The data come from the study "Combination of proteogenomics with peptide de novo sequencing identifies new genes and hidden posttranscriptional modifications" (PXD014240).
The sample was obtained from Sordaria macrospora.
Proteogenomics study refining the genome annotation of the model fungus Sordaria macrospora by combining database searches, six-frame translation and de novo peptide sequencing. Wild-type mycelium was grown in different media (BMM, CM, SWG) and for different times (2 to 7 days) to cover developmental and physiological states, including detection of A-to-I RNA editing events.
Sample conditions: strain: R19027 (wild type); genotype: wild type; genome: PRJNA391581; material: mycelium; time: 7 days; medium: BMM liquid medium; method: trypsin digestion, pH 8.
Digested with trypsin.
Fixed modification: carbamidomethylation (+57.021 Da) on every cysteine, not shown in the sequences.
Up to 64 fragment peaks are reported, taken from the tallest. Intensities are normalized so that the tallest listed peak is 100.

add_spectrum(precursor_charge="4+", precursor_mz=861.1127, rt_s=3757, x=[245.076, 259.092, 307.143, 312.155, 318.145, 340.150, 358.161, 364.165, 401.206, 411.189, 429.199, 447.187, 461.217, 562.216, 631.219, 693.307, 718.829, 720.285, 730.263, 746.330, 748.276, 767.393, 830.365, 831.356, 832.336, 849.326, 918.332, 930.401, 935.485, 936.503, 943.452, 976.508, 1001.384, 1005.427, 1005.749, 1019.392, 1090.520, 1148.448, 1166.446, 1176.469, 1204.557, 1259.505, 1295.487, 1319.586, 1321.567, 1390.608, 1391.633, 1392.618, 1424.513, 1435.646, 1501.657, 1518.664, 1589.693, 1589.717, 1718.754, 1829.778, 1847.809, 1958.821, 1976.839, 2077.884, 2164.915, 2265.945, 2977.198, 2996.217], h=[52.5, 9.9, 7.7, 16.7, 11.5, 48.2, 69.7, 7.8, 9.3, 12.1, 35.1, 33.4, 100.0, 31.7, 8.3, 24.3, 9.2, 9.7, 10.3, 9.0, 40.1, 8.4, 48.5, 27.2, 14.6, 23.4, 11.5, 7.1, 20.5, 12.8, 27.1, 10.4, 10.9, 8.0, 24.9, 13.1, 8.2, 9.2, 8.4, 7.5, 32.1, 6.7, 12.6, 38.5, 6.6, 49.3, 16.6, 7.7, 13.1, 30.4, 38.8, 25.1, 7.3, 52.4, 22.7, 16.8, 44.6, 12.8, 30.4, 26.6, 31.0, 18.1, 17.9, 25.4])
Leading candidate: EDLAPGYEDGETSTEEEAQADNFIHMTPGCK (firm, 99%)
Mass error: -2.3 ppm; Matched intensity: 70%; Bond coverage: 22 of 30; Protein match: Orotidine 5'-phosphate decarboxylase (SMACR_07225, A0A8S8ZL45); Location: 298-328; Organism: Sordaria macrospora; Neutral mass: 3440.422 Da; Order not fixed by the main ion series: E1-D2, P5-Y7, E8-E11, M26-T27, C30-K31
Peak labels: b2 at 245.076; int. EE at 259.092; y2 at 307.143; int. PGY at 318.145; b3-H2O at 340.150; b3 at 358.161; y3 at 364.165; b4-H2O at 411.189; b4 at 429.199; int. PGYE at 447.187; y4 at 461.217; int. PGYED at 562.216; y6 at 693.307; b7 at 746.330; y7 at 830.365; y8 at 943.452; y9 at 1090.520; b11 at 1176.469; y10 at 1204.557; b12-H2O at 1259.505; y11 at 1319.586; y12 at 1390.608; y13-NH3 at 1501.657; y13 at 1518.664; y14 at 1589.717; y15 at 1718.754; y16-H2O at 1829.778; y16 at 1847.809; y17-H2O at 1958.821; y17 at 1976.839; y18 at 2077.884; y19 at 2164.915; y20 at 2265.945; y27-NH3 at 2996.217